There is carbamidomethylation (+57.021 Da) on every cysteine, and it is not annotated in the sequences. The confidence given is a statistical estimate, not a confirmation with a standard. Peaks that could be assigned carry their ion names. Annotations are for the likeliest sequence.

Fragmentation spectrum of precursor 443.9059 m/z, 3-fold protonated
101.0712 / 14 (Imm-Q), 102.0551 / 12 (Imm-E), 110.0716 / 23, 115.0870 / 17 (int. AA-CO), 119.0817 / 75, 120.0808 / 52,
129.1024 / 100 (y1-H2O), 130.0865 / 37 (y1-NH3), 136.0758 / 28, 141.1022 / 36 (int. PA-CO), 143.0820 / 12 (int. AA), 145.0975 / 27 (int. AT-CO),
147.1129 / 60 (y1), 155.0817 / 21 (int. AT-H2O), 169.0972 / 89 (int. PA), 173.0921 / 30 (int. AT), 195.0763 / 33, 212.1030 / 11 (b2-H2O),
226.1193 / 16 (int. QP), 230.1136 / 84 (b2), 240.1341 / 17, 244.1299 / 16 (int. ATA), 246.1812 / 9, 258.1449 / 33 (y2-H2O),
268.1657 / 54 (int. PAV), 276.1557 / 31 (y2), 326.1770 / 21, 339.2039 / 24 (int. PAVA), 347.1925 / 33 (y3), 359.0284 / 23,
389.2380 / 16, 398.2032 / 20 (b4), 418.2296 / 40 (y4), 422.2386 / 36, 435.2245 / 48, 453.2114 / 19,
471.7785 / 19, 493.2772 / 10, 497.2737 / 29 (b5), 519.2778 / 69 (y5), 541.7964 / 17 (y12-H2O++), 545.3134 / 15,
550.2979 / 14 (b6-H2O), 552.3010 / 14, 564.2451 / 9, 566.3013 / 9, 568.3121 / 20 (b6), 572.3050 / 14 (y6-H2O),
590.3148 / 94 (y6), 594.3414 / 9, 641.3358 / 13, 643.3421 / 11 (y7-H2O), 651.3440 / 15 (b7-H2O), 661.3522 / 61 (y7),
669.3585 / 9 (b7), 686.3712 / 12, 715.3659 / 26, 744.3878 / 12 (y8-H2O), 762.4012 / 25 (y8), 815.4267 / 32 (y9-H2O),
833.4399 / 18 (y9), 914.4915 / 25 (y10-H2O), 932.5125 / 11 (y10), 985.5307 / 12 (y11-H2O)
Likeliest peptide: TQPAVATAATAAEK
Match confidence: 99%
PTMs: none; Error: +1.7 ppm; Matched intensity: 71%; Source protein: Methyl-CpG-binding protein 2 (MECP2, P51608); Location: 436-449; Taxon: Homo sapiens; Neutral mass: 1328.696 Da; Residues the ladder does not order: T1-Q2, P3-A4

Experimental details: Source species: Homo sapiens. The sample: strain: U2OS; treatment: hydroxyurea; time: 24 h; extract: His10-SUMO-2 conjugate purification (denaturing). The peptides result from digestion with trypsin. The data were collected using HCD fragmentation.